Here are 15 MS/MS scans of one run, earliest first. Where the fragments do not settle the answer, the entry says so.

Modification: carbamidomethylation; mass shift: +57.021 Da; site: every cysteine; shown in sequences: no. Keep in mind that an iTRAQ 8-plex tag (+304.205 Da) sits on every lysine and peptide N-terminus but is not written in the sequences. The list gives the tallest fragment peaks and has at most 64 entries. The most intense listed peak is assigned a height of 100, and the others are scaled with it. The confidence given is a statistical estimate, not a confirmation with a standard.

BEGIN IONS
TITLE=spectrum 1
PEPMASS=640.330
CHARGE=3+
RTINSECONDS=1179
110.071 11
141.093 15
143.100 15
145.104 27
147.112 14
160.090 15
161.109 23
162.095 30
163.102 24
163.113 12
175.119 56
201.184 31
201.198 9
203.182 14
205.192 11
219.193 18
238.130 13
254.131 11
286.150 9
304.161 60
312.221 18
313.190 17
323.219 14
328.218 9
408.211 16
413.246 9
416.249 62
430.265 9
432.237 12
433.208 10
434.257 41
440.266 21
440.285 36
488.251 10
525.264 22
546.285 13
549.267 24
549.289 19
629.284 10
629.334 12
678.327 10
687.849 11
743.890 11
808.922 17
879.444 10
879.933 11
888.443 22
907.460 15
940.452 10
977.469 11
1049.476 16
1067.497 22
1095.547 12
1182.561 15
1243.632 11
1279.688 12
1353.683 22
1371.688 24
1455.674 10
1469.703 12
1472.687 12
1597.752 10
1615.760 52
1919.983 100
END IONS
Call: EGNAGVPEDLSLEER (0.55)
Fragment annotation: y1 at 175.119, y2-H2O at 286.150, y2 at 304.161, y3 at 433.208, b1 at 434.257, y4 at 546.285, y11 at 1243.632

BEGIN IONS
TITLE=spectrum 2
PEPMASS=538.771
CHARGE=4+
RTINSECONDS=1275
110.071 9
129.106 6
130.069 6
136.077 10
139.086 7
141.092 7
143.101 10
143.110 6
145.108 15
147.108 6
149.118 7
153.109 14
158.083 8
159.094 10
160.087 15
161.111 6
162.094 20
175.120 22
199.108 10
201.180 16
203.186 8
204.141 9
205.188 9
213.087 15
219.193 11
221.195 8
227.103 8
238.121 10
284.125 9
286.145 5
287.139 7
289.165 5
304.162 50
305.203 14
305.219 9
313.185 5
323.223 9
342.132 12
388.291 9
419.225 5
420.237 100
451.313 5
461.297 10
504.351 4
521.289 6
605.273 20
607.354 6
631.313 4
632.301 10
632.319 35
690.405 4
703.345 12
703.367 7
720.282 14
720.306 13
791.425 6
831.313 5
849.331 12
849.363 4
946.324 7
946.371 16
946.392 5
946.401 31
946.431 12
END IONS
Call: DPDAAKPEDWDER (0.99)
Matched intensity: 40%
From protein: Calreticulin (CALR, A0ABI8ARZ6)
Fragment annotation: Imm-W at 159.094, y1 at 175.120, int. PDA at 284.125, y2-NH3 at 287.139, y2 at 304.162, int. PED at 342.132, b1 at 420.237, y4 at 605.273, b3 at 632.319, int. DAAK at 690.405, b4 at 703.367, y5 at 720.306, y6-H2O at 831.313, y6 at 849.331, y7 at 946.392

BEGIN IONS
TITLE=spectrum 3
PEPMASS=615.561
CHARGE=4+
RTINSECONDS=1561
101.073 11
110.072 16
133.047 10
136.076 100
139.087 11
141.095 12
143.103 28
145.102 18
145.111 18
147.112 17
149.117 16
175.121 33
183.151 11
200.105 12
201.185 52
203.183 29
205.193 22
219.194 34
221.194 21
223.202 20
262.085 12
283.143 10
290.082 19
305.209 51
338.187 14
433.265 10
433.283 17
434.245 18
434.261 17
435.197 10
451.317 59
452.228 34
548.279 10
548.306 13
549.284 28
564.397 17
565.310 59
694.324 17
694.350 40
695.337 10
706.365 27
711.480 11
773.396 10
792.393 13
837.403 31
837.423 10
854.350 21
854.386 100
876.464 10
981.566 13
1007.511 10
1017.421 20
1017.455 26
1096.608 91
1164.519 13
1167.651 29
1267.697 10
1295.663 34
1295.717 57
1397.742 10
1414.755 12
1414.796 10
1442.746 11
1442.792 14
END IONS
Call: EDKDAQFYCELNYR (0.99)
Matched intensity: 47%
From protein: Melanoma cell adhesion molecule (MCAM, A0ABI7YS27)
Fragment annotation: Imm-Y at 136.076, y1 at 175.121, int. AQ at 200.105, int. CE-CO at 262.085, int. CE at 290.082, y2 at 338.187, b1 at 434.261, y3-NH3 at 435.197, y3 at 452.228, y4-NH3 at 548.279, b2 at 549.284, y4 at 565.310, y5 at 694.350, y6 at 854.386, b3 at 981.566, y7 at 1017.455, b4 at 1096.608, y8 at 1164.519, b5 at 1167.651, b6 at 1295.717, b7 at 1442.792

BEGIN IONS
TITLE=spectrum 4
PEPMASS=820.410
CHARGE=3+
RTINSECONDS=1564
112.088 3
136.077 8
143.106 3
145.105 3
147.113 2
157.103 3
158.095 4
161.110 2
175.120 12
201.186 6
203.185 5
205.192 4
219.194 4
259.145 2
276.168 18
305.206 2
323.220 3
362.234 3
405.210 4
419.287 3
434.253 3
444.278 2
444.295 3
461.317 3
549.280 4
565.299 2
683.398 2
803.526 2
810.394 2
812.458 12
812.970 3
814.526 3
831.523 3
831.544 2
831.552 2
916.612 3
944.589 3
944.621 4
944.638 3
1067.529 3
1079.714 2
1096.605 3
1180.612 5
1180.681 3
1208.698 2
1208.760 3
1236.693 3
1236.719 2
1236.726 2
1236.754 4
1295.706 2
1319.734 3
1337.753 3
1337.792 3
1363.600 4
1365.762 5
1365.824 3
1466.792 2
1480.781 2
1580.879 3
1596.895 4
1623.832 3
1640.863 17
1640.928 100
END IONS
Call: EDKDAQFYCELNYR (0.90)
Matched intensity: 13%
From protein: Melanoma cell adhesion molecule (MCAM, A0ABI7YS27)
Fragment annotation: Imm-R-NH3 at 112.088, Imm-Y at 136.077, y1-NH3 at 158.095, y1 at 175.120, b1 at 434.253, b2 at 549.280, y4 at 565.299, b4 at 1096.605, b6 at 1295.706, y10 at 1363.600

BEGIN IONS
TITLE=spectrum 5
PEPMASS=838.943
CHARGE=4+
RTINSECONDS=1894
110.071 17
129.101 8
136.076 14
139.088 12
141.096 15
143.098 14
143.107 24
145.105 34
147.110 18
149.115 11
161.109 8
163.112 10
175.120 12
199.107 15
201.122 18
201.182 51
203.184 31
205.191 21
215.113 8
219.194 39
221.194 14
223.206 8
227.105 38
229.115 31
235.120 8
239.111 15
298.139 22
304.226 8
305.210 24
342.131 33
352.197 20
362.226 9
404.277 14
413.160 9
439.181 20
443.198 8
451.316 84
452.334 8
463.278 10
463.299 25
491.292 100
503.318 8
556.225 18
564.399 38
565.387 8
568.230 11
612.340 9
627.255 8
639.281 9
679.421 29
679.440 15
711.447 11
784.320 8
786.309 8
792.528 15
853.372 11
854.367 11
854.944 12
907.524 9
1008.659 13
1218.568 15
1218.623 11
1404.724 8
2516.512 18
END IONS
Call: WPPEDEMSKPEAPEDVDLDLK (0.90)
Matched intensity: 36%
From protein: LIM zinc-binding domain-containing protein (LIMA1, A0ABI8ABU0)
Fragment annotation: int. PEA at 298.139, tag ion at 305.210, int. PED at 342.131, int. PPED at 439.181, y1 at 451.316, a1 at 463.299, b1 at 491.292, int. PEDVD at 556.225, y2 at 564.399, y3 at 679.421, y4 at 792.528, b9 2+ at 854.944, y5 at 907.524

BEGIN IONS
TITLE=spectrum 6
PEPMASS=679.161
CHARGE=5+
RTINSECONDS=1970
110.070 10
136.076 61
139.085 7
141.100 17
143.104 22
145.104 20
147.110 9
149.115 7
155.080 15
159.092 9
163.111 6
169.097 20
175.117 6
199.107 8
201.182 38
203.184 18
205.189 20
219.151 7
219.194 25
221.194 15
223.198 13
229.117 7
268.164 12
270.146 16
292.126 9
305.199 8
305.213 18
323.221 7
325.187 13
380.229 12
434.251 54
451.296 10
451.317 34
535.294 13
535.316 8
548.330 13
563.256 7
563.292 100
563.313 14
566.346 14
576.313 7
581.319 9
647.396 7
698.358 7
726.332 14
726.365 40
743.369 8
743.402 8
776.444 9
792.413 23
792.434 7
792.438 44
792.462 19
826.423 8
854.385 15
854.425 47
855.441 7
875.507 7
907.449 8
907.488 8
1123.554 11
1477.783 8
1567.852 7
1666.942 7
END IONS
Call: EEYQPATPGLGMFVEVKDPEDK (0.90)
Matched intensity: 56%
From protein: GOLD domain-containing protein (TMED9, A0ABI7ZJ29)
Fragment annotation: Imm-Y at 136.076, int. PG at 155.080, int. PA at 169.097, int. TP at 199.107, int. VE at 229.117, int. PGL at 268.164, int. PAT at 270.146, int. YQ at 292.126, tag ion at 305.213, int. PGLG at 325.187, b1 at 434.251, y1 at 451.317, a2 at 535.294, y2-H2O at 548.330, b2 at 563.292, y2 at 566.346, int. VKD at 647.396, a3 at 698.358, b3 at 726.365, int. EVKD at 776.444, y4 at 792.438, a4 at 826.423, b4 at 854.425, b7 at 1123.554, y8 at 1567.852, y9 at 1666.942

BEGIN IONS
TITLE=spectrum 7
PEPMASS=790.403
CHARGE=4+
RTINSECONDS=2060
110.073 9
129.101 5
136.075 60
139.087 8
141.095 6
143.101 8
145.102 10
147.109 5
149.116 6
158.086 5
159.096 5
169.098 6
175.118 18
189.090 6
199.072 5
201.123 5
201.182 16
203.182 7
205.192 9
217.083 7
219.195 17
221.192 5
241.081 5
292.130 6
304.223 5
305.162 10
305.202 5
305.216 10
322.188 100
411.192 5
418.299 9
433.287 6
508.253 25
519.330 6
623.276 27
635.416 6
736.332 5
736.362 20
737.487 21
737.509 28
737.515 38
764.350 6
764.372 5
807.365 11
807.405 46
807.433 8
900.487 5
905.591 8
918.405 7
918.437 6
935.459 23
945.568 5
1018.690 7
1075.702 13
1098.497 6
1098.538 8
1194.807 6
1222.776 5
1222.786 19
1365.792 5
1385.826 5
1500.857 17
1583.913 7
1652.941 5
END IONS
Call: KPALGFYDTSEENYQALDADFR (0.99)
Matched intensity: 59%
From protein: Cell division cycle 5 like (CDC5L, A0ABI7YMY0)
Fragment annotation: Imm-Y at 136.075, int. PA at 169.098, y1 at 175.118, int. DT-H2O at 199.072, int. DT at 217.083, int. YQ at 292.130, y2-NH3 at 305.162, y2 at 322.188, y4 at 508.253, y5 at 623.276, y6 at 736.362, b1 at 737.515, y7 at 807.405, b11-H2O 2+ at 900.487, b3 at 905.591, y8-NH3 at 918.437, y8 at 935.459, b4 at 1018.690, b5 at 1075.702, y9 at 1098.538, b6 at 1222.776, b7 at 1385.826, b8 at 1500.857, b9-H2O at 1583.913

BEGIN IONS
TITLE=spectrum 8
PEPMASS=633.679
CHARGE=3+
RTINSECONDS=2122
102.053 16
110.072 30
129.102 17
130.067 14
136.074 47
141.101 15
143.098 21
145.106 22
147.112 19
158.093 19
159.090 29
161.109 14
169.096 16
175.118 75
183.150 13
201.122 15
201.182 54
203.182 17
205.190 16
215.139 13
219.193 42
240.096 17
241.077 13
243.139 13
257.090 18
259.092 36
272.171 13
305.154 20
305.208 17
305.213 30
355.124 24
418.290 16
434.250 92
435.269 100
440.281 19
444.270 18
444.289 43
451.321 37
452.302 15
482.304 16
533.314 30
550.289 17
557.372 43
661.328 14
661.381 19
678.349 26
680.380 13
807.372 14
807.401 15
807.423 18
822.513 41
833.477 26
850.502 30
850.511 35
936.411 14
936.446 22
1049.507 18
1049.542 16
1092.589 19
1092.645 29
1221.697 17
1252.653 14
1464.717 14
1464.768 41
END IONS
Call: RLFELEEQDLFR (0.99)
Matched intensity: 36%
From protein: EH domain containing 2 (EHD2, A0ABI8ACV1)
Fragment annotation: y1-NH3 at 158.093, y1 at 175.118, tag ion at 305.213, y3 at 435.269, b5 2+ at 482.304, y4 at 550.289, b2-NH3 at 557.372, y5-NH3 at 661.328, y5 at 678.349, y6 at 807.401, a4 at 822.513, b4-NH3 at 833.477, b4 at 850.511, y7 at 936.446, y8 at 1049.542, b6 at 1092.645, b7 at 1221.697, b9 at 1464.768

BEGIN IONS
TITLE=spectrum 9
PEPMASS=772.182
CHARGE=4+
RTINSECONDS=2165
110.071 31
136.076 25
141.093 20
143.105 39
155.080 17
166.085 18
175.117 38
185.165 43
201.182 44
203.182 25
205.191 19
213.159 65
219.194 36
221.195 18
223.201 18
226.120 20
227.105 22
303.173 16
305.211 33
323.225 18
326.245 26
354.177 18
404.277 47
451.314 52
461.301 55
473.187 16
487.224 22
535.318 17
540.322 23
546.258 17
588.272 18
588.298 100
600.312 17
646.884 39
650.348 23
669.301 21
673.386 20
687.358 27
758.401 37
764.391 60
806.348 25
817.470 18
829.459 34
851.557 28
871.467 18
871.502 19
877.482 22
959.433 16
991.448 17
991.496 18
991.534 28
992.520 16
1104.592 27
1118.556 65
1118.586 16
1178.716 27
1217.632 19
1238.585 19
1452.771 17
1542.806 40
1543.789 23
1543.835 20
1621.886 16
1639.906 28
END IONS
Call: VMDNLNLPKPQQIDIAVPANMR (0.99)
Matched intensity: 29%
From protein: Metallo-beta-lactamase domain-containing protein (ETHE1, A0ABI7Z1N7)
Fragment annotation: y1 at 175.117, tag ion at 305.211, int. PQQ at 354.177, b1 at 404.277, b2 at 535.318, y5 at 588.298, b3 at 650.348, y6 at 687.358, y7 at 758.401, b4 at 764.391, b9 2+ at 817.470, y8 at 871.467, b5 at 877.482, b6 at 991.534, b7 at 1104.592, y13 at 1452.771

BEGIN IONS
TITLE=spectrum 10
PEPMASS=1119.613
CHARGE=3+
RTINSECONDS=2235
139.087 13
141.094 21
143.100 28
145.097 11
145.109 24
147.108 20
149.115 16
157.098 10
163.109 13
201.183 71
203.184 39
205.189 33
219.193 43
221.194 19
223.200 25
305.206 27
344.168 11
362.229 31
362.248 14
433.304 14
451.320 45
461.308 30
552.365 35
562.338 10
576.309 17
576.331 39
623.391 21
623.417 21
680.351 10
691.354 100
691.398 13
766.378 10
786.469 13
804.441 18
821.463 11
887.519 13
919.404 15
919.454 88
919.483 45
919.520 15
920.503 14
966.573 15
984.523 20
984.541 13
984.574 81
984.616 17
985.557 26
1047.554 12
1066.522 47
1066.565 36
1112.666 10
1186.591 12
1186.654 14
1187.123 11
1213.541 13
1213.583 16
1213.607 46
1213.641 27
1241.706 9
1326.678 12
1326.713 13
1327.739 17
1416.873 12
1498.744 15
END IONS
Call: GVDDLDFFIGDEAIEKPTYATK (0.99)
Matched intensity: 44%
From protein: Actin related protein 3 (ACTR3, A0ABI7YX96)
Fragment annotation: b1 at 362.229, a2 at 433.304, y1 at 451.320, b2 at 461.308, y2 at 552.365, b3 at 576.331, y3 at 623.391, b4 at 691.354, y4 at 786.469, b5 at 804.441, y5 at 887.519, b6 at 919.454, y6-H2O at 966.573, y6 at 984.574, b7 at 1066.522, b16 2+ at 1187.123, b8 at 1213.607, b9 at 1326.678, y7 at 1416.873, b11 at 1498.744

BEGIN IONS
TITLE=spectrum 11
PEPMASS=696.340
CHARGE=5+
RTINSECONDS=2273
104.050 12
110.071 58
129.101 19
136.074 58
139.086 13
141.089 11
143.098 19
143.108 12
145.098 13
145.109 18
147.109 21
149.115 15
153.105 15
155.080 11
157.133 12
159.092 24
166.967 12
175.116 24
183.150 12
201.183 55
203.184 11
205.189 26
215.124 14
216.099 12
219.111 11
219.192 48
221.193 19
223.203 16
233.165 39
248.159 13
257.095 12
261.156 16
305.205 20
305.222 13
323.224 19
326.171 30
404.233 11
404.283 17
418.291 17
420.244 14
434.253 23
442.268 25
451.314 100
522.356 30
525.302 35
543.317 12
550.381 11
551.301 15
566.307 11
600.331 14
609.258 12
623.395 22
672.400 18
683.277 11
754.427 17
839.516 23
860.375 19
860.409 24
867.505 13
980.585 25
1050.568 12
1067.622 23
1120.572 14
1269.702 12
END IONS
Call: HSAPGLLSMANSGPSTNGCQFFITCSK (0.90)
Matched intensity: 27%
From protein: Peptidyl-prolyl cis-trans isomerase (PPIH, G3XEW8)
Fragment annotation: Imm-M at 104.050, Imm-H at 110.071, b6 2+ at 434.253, b1 at 442.268, y1 at 451.314, b8-H2O 2+ at 525.302, b3 at 600.331, b5 at 754.427, b6 at 867.505, b7 at 980.585, b8 at 1067.622, b10 at 1269.702

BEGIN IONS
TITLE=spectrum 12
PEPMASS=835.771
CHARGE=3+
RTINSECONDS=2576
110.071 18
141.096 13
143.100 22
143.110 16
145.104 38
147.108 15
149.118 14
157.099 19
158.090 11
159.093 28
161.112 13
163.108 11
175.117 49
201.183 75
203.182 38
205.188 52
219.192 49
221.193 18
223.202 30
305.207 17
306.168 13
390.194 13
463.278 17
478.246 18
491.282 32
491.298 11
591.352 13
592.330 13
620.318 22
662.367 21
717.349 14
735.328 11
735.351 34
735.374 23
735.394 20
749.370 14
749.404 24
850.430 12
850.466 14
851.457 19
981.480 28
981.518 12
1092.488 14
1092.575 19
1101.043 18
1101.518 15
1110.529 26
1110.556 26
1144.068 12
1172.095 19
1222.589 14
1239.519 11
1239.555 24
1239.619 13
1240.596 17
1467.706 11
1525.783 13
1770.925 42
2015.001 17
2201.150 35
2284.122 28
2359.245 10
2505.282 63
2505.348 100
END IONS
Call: WEDVKEEMTSALATMR (0.99)
Matched intensity: 29%
From protein: non-specific serine/threonine protein kinase (MAPKAPK2, A0ABI7W779)
Fragment annotation: y1-NH3 at 158.090, Imm-W at 159.093, y1 at 175.117, y4 at 478.246, b1 at 491.298, a2 at 592.330, y6 at 662.367, b3-H2O at 717.349, b3 at 735.351, y7 at 749.404, y8 at 850.430, y9 at 981.480, y10 at 1110.529, y11 at 1239.555, y13 at 1770.925, y15 at 2015.001, p at 2505.282

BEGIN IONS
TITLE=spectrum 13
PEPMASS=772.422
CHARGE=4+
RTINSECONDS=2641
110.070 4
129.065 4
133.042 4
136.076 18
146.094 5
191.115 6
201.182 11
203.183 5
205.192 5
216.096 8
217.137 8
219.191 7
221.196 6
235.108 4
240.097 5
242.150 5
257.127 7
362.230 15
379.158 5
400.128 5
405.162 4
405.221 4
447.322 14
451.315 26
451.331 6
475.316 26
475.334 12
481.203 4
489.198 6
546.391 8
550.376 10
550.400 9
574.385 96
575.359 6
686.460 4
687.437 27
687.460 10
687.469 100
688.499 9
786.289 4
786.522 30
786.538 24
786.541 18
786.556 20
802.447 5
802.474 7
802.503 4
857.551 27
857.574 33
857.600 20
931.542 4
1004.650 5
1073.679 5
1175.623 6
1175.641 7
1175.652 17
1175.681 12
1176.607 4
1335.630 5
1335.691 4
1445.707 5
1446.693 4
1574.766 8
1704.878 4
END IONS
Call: GLVLVAFSQYLQQCPFEDHVK (0.99)
Matched intensity: 61%
From protein: Albumin (ALB, P49064)
Fragment annotation: Imm-H at 110.070, Imm-C(cam) at 133.042, Imm-Y at 136.076, int. SQ at 216.096, int. FS at 235.108, int. LQ at 242.150, b1 at 362.230, int. SQY at 379.158, a2 at 447.322, y1 at 451.315, b2 at 475.316, int. EDHV at 481.203, int. PFED at 489.198, a3 at 546.391, y2 at 550.376, b3 at 574.385, y3 at 687.437, b4 at 687.469, b5 at 786.538, y4 at 802.474, b6 at 857.574, b7 at 1004.650, b8-H2O at 1073.679, y7 at 1175.641, y8 at 1335.691, y9-H2O at 1445.707, y9-NH3 at 1446.693, y10-NH3 at 1574.766, y11 at 1704.878

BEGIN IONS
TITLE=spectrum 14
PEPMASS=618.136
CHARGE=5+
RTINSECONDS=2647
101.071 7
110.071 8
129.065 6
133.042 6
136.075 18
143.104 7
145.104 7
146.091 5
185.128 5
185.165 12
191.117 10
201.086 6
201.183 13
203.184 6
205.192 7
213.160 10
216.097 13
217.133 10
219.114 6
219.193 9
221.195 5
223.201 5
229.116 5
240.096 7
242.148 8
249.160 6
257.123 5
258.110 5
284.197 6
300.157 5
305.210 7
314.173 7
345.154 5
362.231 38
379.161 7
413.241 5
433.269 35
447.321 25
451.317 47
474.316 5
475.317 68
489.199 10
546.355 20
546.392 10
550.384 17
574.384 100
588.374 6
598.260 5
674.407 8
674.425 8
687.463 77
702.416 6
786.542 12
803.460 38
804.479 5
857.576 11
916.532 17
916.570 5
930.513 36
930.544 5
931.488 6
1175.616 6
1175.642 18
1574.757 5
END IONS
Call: GLVLVAFSQYLQQCPFEDHVK (0.90)
Matched intensity: 62%
From protein: Albumin (ALB, P49064)
Fragment annotation: Imm-Q at 101.071, Imm-H at 110.071, Imm-C(cam) at 133.042, Imm-Y at 136.075, int. LV-CO at 185.165, int. AF-CO at 191.117, int. LV at 213.160, int. SQ at 216.097, int. AF at 219.114, int. LQ at 242.148, int. QQ at 257.123, int. LVA at 284.197, tag ion at 305.210, b1 at 362.231, int. SQY at 379.161, a2 at 447.321, y1 at 451.317, b2 at 475.317, int. PFED at 489.199, a3 at 546.392, y2 at 550.384, b3 at 574.384, b4 at 687.463, b5 at 786.542, b6 at 857.576, y7 at 1175.642, y10-NH3 at 1574.757

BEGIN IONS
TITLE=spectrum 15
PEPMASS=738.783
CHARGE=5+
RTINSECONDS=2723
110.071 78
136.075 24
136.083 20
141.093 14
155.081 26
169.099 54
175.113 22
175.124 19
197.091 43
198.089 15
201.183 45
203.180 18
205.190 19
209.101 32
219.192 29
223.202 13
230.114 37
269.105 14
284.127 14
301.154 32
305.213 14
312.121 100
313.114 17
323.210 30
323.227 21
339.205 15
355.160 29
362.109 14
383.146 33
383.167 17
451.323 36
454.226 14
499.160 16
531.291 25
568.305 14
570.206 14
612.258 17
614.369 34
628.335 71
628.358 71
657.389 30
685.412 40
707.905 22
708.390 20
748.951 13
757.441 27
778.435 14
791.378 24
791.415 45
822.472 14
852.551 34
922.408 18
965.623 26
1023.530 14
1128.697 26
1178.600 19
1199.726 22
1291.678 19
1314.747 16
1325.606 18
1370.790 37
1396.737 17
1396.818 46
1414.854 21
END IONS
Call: KDLYANNVMSGGTTMYPGIADRM[+15.9949]QK (0.15) or KDLYANNVMSGGTTM[+15.9949]YPGIADRMQK (0.10) or KDLYANNVM[+15.9949]SGGTTMYPGIADRMQK (0.10)
Fragment annotation (first sequence): Imm-Y at 136.075, tag ion at 305.213, y1 at 451.323, b6 2+ at 657.389, b2 at 852.551, b3 at 965.623, b4 at 1128.697, b5 at 1199.726

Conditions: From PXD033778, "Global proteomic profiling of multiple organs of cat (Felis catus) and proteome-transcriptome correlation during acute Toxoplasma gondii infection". Sampled organism(s): Felis catus. The sample: time: 7 days post-infection. Protein cleavage by trypsin. For these measurements the instrument was TripleTOF 5600.